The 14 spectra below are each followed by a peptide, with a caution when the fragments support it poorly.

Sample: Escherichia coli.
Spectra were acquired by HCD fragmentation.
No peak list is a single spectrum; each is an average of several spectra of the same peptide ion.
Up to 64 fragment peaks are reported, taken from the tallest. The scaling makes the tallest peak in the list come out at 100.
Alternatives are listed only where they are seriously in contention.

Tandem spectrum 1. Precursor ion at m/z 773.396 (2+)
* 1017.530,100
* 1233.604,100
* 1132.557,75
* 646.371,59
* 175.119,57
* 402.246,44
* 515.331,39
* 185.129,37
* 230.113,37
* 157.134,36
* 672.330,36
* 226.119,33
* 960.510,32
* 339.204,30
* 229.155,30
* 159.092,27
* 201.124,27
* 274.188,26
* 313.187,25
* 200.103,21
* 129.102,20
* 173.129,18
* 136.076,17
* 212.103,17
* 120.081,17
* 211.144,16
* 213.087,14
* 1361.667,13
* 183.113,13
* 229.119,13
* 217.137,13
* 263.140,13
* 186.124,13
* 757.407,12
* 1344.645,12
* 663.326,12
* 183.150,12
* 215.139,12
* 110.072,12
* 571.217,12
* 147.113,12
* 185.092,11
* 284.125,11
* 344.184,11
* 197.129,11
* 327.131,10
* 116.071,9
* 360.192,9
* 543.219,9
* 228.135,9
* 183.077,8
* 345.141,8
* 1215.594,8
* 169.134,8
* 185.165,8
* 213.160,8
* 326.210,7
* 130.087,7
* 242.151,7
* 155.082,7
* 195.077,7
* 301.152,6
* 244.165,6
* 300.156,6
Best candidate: LAQTDGWQMLQVR (99%)
Intensity explained: 63%
Residues whose order the peaks leave open: L1-A2, W7-Q8
Peak assignments: y1 175.119 | y2 274.188 | y3 402.246 | y4 515.331 | y5 646.371 | y7 960.510 | y8 1017.530 | y9 1132.557 | y10 1233.604 | y11 1361.667 | b2 185.129 | b3 313.187 | y6-NH3 757.407 | y10-H2O 1215.594 | y11-NH3 1344.645 | y11-H2O 2+ 672.330 | a2 157.134 | int AQ 200.103 | int QT-H2O 212.103 | int QV 228.135 | int QT 230.113 | int LQ 242.151 | int AQT 301.152 | int QTD-H2O 327.131 | int QTD 345.141 | imm W 159.092

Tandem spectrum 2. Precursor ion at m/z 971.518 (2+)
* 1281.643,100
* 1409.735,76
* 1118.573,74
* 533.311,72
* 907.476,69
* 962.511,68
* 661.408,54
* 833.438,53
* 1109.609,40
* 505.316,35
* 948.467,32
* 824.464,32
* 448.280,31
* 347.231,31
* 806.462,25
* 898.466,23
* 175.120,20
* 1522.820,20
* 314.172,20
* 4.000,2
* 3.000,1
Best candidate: KGSFIKYGIDQQETSLK (99%)
Intensity explained: 95%
Taxon: Escherichia coli
Residues whose order the peaks leave open: G2-F4, G8-I9, Q11-E13, S15-L16
Peak assignments: y3 347.231 | y4 448.280 | y7 833.438 | y8 948.467 | y10 1118.573 | y11 1281.643 | y12 1409.735 | y13 1522.820 | y16 2+ 907.476 | b5 533.311 | b6 661.408 | b7 824.464 | b10 1109.609 | b16 2+ 898.466 | b7-H2O 806.462 | a5 505.316 | parent-H2O 2+ 962.511

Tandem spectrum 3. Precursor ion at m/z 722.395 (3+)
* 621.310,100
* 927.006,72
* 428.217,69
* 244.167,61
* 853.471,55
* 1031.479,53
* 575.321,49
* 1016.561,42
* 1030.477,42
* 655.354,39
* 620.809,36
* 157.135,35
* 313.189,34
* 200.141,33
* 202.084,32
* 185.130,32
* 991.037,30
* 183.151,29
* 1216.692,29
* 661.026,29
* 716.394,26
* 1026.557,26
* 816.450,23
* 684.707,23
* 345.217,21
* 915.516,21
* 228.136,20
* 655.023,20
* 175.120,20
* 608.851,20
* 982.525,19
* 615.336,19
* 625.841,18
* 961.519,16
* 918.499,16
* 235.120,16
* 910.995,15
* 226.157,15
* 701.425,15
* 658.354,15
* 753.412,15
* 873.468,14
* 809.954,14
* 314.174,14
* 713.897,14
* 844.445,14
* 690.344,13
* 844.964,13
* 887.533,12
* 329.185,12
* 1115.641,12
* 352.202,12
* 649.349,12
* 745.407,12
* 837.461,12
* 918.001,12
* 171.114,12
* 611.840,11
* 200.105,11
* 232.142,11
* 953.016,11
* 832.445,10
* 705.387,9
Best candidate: LAQFSLAREPHVDKVETPK (99%)
Intensity explained: 50%
Taxon: Escherichia coli
Residues whose order the peaks leave open: A7-E9, P10-H11, K14-E16, P18-K19
Peak assignments: y2 244.167 | y3 345.217 | y6 701.425 | y7 816.450 | y8 915.516 | y10 2+ 575.321 | y13 2+ 753.412 | y14 2+ 809.954 | y15 2+ 853.471 | y16 2+ 927.006 | y17 2+ 991.037 | y17 3+ 661.026 | y18 2+ 1026.557 | y18 3+ 684.707 | b2 185.130 | b3 313.189 | b9 1016.561 | b11 2+ 625.841 | b16 2+ 910.995 | b17 2+ 961.519 | y2-H2O 226.157 | y15-NH3 2+ 844.964 | y16-H2O 2+ 918.001 | y16-NH3 2+ 918.499 | y17-NH3 2+ 982.525 | b15-H2O 2+ 837.461 | a2 157.135 | parent-H2O 3+ 716.394 | int AQ 200.105 | int PH 235.120

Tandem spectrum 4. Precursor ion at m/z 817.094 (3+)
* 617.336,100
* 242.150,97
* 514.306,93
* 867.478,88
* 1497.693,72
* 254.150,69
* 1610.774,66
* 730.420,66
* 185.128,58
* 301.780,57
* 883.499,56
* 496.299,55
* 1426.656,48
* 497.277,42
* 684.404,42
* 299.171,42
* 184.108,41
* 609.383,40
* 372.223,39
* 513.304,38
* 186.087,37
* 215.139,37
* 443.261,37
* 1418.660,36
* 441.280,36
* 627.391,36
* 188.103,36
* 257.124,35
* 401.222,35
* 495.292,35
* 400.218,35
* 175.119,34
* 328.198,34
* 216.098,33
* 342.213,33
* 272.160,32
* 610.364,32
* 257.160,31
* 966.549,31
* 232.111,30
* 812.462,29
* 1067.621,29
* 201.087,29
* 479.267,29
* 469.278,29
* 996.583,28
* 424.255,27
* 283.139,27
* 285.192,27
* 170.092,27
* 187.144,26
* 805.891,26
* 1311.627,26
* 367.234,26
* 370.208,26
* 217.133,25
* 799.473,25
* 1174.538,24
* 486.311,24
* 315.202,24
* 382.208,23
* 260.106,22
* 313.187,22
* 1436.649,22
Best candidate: LAGAGVGTLVLADDDDVHLSNLQR (99%)
Intensity explained: 42%
Taxon: Escherichia coli
Residues whose order the peaks leave open: L1-A2, G7-V10, S20-Q23
Peak assignments: y1 175.119 | y5 617.336 | y6 730.420 | y7 867.478 | y8 966.549 | y11 1311.627 | y12 1426.656 | y13 1497.693 | y14 1610.774 | y14 2+ 805.891 | b2 185.128 | b3 242.150 | b4 313.187 | b5 370.208 | b6 469.278 | a4 285.192 | a5 342.213 | a6 441.280 | int GAG 186.087 | int GTL-H2O 254.150 | int AGAG 257.124 | int GTL 272.160

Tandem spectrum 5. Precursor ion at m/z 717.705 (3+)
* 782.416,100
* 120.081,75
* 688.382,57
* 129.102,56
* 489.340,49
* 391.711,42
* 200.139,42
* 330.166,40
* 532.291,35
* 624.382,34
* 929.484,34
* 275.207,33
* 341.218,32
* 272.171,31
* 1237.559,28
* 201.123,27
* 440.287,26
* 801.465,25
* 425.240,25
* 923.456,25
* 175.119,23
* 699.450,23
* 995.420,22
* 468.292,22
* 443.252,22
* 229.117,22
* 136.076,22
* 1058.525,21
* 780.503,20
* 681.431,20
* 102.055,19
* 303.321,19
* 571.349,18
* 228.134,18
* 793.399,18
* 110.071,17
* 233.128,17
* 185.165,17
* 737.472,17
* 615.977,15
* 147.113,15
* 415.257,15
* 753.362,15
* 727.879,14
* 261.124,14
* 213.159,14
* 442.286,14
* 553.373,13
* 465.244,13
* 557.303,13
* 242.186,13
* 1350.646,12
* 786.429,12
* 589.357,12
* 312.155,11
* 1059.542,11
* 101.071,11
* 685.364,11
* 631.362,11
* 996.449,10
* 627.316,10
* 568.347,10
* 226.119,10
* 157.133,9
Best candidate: KMVADMGFDIEIIGVPIM[+15.9949]R (90%)
Intensity explained: 24%
Residues whose order the peaks leave open: K1-E11, P16-M18
Peak assignments: y1 175.119 | y4 532.291 | y5 631.362 | y6 688.382 | y7 801.465 | b11 1237.559 | b12 1350.646 | y4-CH4SO 468.292 | y6-CH4SO 624.382 | y7-CH4SO 737.472 | imm E 102.055 | imm F 120.081

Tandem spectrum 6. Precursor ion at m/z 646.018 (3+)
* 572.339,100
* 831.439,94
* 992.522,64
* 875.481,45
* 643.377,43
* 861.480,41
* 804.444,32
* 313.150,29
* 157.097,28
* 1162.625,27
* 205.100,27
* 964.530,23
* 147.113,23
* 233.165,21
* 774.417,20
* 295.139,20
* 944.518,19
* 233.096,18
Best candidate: LFTRIETMLGMAPNTLK (90%)
Intensity explained: 84%
Taxon: Escherichia coli
Residues whose order the peaks leave open: L1-T7, P13-L16
Peak assignments: y1 147.113 | y5 572.339 | y6 643.377 | y7 774.417 | y8 831.439 | y9 944.518 | b7 861.480 | b8 992.522 | b10 1162.625 | a2 233.165 | a8 964.530 | int TM-CO 205.100 | int TM 233.096 | int PNT-H2O 295.139 | int PNT 313.150

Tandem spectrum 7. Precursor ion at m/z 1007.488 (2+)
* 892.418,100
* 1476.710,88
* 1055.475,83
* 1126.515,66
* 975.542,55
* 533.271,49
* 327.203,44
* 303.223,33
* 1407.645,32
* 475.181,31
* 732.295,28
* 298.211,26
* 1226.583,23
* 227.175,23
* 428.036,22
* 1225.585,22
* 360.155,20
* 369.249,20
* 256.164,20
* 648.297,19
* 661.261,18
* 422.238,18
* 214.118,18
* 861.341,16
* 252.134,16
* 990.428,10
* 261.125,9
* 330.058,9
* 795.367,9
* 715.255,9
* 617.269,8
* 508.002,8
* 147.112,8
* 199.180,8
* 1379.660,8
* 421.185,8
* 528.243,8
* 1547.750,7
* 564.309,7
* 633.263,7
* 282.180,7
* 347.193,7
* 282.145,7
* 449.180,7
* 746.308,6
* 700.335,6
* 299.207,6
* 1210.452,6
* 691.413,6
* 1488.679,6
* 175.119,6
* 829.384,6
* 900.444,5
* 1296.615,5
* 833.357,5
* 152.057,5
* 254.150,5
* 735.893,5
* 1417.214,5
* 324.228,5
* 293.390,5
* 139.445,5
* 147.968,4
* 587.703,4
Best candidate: LIAAAPT[+79.9663]AVAPEESGFYAR (99%)
Intensity explained: 44%
Taxon: Escherichia coli
Residues whose order the peaks leave open: A5-T7, P11-E12, S14-A18
Peak assignments: y1 175.119 | y6 700.335 | y7 829.384 | y9 1055.475 | y9 2+ 528.243 | y10 1126.515 | y11 1225.585 | y12 1296.615 | b2 227.175 | b3 298.211 | b4 369.249 | y13-H3PO4 1379.660 | y14-H3PO4 1476.710 | y15-H3PO4 1547.750 | b8-H3PO4 691.413 | a2 199.180 | int AAA 214.118 | int IAA 256.164 | int IAAA 327.203 | int PT[+79.9663]AV 449.180 | int PT[+79.9663]AVAP 617.269 | y11 isotope 1226.583

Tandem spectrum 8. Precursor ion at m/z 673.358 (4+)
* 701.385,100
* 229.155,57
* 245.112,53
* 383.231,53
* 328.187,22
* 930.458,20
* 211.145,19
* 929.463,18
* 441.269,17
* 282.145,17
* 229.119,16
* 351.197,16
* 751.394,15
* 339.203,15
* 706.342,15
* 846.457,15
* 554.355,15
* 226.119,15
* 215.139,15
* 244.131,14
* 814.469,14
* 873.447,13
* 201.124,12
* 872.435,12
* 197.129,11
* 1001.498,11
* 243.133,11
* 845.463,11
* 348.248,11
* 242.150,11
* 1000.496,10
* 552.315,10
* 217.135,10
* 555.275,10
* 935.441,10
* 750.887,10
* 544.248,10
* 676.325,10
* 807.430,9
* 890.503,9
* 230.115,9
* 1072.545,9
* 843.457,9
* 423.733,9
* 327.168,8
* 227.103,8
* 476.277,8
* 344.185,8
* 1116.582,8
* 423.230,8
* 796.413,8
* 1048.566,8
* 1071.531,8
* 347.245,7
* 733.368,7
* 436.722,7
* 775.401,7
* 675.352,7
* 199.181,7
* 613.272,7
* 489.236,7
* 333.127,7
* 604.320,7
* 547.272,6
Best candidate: LDVILLMSVN[+0.9840]PGFGGQSFIPQTLDK (90%)
Intensity explained: 38%
Taxon: Escherichia coli
Residues whose order the peaks leave open: L1-D2, L6-N10, P11-Q16, S17-F18, P20-Q21, T22-K25
Peak assignments: y4 476.277 | y6 701.385 | y6 2+ 351.197 | y7 814.469 | y9 1048.566 | y15 2+ 796.413 | b2 229.119 | b3 328.187 | b4 441.269 | b5 554.355 | y2-H2O 244.131 | y2-NH3 245.112 | y21-H2O 2+ 1116.582 | a2 201.124 | int PQT 327.168 | int IPQ 339.203 | int PGFGGQ 544.248 | int PQTLD 555.275

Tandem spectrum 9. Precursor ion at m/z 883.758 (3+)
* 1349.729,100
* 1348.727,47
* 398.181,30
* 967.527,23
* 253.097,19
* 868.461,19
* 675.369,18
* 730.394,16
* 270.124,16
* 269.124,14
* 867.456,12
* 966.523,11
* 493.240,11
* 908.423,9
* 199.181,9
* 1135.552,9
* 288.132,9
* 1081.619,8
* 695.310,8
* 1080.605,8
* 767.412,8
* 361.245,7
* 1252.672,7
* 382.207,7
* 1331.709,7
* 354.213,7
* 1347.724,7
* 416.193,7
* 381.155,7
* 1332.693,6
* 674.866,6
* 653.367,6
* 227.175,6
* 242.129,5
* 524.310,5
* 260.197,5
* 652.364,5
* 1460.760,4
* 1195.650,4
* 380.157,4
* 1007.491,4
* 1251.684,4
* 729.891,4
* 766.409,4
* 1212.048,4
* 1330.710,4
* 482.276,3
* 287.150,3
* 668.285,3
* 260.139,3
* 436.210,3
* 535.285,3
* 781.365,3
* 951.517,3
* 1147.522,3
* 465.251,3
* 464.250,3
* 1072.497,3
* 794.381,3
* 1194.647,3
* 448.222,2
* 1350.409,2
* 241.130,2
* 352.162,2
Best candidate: LLEGEEQ[+0.9840]RLC[+57.0215]EGVGAVNVC[+57.0215]VSSSR (85%); else anything else (15%)
Intensity explained: 10%
Residues whose order the peaks leave open: G4-V13, G14-A15, S21-R24
Peak assignments: y4 436.210 | y5 535.285 | y6 695.310 | y7 794.381 | y8 908.423 | y9 1007.491 | y11 1135.552 | y21 2+ 1147.522 | y22 2+ 1212.048 | b2 227.175 | a2 199.181

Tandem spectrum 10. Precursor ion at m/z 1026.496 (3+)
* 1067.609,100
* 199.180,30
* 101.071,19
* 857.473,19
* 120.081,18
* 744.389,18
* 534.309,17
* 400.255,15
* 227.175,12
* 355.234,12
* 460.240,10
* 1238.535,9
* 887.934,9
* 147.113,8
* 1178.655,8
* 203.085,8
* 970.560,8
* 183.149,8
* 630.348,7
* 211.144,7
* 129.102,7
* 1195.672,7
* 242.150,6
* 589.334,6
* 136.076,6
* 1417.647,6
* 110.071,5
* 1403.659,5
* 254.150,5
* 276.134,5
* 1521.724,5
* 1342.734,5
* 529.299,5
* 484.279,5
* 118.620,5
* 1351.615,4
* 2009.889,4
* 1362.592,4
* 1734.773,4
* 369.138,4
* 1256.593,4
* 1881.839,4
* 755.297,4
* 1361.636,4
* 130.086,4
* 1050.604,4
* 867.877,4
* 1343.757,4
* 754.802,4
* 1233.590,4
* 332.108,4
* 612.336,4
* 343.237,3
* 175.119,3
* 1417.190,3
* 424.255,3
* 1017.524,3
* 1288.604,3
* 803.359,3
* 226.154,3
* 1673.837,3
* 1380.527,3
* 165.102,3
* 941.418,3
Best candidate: LIQEQADASHYFSDEFQ[+0.9840]PLLNTEGPVK (99%)
Intensity explained: 76%
Taxon: Escherichia coli
Residues whose order the peaks leave open: A6-Y11, S13-D14, P25-V26
Peak assignments: y1 147.113 | y3 343.237 | y4 400.255 | y5 529.299 | y6 630.348 | y7 744.389 | y8 857.473 | y9 970.560 | y10 1067.609 | y10 2+ 534.309 | y22 2+ 1233.590 | b2 227.175 | b3 355.234 | b4 484.279 | b5 612.336 | b11 1256.593 | b12 1403.659 | b14 2+ 803.359 | b15 1734.773 | b15 2+ 867.877 | b16 1881.839 | b16 2+ 941.418 | y1-H2O 129.102 | y1-NH3 130.086 | y11-H2O 1178.655 | y23-H2O 2+ 1288.604 | y25-NH3 2+ 1417.647 | a2 199.180 | int PL-CO 183.149 | int PL 211.144 | int IQ 242.150 | int GPV 254.150 | int SDE 332.108 | imm Q 101.071 | imm H 110.071 | imm F 120.081 | imm Y 136.076

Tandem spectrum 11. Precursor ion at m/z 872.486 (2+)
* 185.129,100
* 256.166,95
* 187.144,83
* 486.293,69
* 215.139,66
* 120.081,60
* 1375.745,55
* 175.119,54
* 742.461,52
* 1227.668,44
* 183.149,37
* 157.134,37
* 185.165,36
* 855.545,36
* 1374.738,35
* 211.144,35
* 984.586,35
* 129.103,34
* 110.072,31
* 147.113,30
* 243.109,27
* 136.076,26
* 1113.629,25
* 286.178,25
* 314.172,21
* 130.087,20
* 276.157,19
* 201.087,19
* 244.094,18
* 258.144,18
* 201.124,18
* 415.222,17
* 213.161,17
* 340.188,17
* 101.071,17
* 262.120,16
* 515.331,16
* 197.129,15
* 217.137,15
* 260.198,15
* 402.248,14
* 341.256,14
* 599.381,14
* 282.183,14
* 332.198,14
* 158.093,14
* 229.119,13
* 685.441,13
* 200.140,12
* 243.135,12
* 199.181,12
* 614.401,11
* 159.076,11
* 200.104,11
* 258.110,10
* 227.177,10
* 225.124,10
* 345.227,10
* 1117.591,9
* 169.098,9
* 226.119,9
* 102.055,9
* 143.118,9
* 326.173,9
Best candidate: LAALFN[+0.9840]EELGAVIQVR (99%)
Intensity explained: 36%
Taxon: Escherichia coli
Residues whose order the peaks leave open: L1-A2, L4-N6, Q14-V15
Peak assignments: y1 175.119 | y3 402.248 | y4 515.331 | y5 614.401 | y6 685.441 | y7 742.461 | y8 855.545 | y9 984.586 | y10 1113.629 | b2 185.129 | b3 256.166 | y1-NH3 158.093 | a2 157.134 | int ALF 332.198 | imm Q 101.071 | imm E 102.055 | imm F 120.081

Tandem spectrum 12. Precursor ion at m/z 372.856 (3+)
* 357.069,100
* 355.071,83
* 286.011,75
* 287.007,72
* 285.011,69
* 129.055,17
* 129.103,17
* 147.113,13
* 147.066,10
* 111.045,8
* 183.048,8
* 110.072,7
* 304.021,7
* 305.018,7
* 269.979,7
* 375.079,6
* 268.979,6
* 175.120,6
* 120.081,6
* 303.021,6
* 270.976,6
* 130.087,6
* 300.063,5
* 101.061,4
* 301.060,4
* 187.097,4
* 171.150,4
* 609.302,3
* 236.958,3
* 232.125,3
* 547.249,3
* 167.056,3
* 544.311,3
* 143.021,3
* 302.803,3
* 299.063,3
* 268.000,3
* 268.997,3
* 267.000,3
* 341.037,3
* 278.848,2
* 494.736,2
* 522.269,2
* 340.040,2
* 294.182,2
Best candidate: KGGQHSGGNFK (90%)
Intensity explained: 10%
Residues whose order the peaks leave open: G2-H5, G7-N9
Peak assignments: y1 147.113 | y2 294.182 | y5 522.269 | y6 609.302 | y10 2+ 494.736 | y1-H2O 129.103 | y1-NH3 130.087 | imm H 110.072 | imm F 120.081

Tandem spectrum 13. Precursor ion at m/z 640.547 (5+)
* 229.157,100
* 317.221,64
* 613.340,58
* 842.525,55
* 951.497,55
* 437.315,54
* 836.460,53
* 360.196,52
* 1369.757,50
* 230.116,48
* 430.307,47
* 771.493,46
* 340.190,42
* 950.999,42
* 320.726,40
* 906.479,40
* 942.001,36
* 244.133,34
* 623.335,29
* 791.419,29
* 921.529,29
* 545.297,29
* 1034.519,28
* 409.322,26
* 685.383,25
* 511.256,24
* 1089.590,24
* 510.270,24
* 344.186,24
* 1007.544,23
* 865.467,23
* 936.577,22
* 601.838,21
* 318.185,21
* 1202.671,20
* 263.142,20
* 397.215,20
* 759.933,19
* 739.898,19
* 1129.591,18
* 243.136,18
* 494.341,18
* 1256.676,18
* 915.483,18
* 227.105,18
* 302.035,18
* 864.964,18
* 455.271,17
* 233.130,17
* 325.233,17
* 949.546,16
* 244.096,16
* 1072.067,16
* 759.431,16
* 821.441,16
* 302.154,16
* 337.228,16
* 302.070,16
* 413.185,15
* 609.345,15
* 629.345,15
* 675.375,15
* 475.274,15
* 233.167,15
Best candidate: LGFIYQFHHLLPDFTALEN[+0.9840]VAMPLLIGK (99%)
Intensity explained: 43%
Taxon: Escherichia coli
Residues whose order the peaks leave open: L1-F3, I4-L10, P12-D13, P23-L24, I26-K28
Peak assignments: y3 317.221 | y4 430.307 | y6 2+ 320.726 | y7 771.493 | y8 842.525 | b3 318.185 | b10 1256.676 | b11 1369.757 | b11 2+ 685.383 | b13 2+ 791.419 | b14 2+ 864.964 | b15 2+ 915.483 | b16 2+ 950.999 | b17 2+ 1007.544 | b18 2+ 1072.067 | b19 2+ 1129.591 | b15-H2O 2+ 906.479 | b16-H2O 2+ 942.001 | int VAM 302.154 | int PLLI 437.315 | int MPLL 455.271 | int PLLIG 494.341 | b14 2+ isotope 865.467 | b16 2+ isotope 951.497

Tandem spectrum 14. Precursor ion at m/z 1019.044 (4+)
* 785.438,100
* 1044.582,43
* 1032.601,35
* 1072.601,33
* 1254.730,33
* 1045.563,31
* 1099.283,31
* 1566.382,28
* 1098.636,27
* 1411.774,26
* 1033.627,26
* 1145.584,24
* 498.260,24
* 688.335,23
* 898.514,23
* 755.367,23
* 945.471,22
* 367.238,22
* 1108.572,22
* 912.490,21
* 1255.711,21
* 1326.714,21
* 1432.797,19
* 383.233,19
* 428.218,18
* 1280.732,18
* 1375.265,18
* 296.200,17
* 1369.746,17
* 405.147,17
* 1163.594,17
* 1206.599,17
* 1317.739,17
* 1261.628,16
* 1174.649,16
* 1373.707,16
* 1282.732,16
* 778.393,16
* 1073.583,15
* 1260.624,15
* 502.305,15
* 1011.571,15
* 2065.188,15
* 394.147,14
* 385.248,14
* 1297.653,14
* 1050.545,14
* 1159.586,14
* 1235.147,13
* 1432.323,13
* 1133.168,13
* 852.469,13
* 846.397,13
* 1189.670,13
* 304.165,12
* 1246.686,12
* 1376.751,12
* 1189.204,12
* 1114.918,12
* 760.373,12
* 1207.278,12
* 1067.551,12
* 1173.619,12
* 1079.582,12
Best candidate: LISAMDFYPTALDAADISIPKDLKLDGVSLLPWLQDK (60%); else anything else (40%)
Peak assignments: y11 1255.711 | y18 2065.188 | y20 2+ 1133.168 | y21 2+ 1189.670 | y23 2+ 1282.732 | y26 2+ 1432.323 | y30 3+ 1099.283 | b4 385.248 | b7 778.393 | b3-H2O 296.200 | b4-H2O 367.238 | b5-H2O 498.260 | b7-H2O 760.373 | b21-H2O 2+ 1108.572